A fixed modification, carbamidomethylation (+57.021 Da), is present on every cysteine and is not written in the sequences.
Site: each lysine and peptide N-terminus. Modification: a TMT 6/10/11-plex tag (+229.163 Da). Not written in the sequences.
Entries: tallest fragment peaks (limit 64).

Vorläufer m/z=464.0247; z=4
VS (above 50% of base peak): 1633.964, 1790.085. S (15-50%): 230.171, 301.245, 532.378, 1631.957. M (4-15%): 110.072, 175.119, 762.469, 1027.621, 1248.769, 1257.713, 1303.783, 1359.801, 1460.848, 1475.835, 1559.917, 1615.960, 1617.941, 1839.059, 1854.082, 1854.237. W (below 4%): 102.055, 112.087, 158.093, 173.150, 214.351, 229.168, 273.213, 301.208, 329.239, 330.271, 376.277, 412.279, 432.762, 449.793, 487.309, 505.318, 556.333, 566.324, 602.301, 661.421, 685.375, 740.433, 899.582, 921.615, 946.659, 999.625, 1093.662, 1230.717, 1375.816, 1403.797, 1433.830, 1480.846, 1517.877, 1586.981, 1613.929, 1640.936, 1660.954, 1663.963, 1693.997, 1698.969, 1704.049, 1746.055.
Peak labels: 102.055 -> E immonium, 112.087 -> R-NH3 immonium, 158.093 -> y1-NH3, 175.119 -> y1, 230.171 -> tag ion, 301.245 -> a1, 329.239 -> b1, 412.279 -> b2-CH4SO, 532.378 -> y2, 661.421 -> y3, 762.469 -> y4, 1027.621 -> b5-CH4SO, 1248.769 -> y6, 1257.713 -> b7-CH4SO, 1359.801 -> y7-H2O, 1460.848 -> y8-CH4SO, 1660.954 -> b8-H2O
Candidates, best first:
* VM[+15.9949]EKETEKR (prob. 99%)
PTMs: oxidation on M2
Precursor error: +0.0 ppm
Bonds covered: 6 of 8
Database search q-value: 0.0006
Organism: Homo sapiens
Order taken from the database: M2-E3, K4-E5

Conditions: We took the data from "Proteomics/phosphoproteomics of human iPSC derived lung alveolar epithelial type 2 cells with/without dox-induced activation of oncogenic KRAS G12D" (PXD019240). organism=Homo sapiens. Conditions of this sample: strain: iPSC line with NKX2-1 GFP and SFTPC tdTomato reporters; material: iPSC-derived alveolar epithelial type 2 cells; genotype: doxycycline-inducible KRAS G12D in AAVS1; extract: whole proteome; tmt mix: doxycycline vs vehicle. The proteins underwent trypsin digestion. Tandem mass spectra were obtained on Q Exactive HF-X. The software merged each recognised isotope cluster into one peak at charge 1.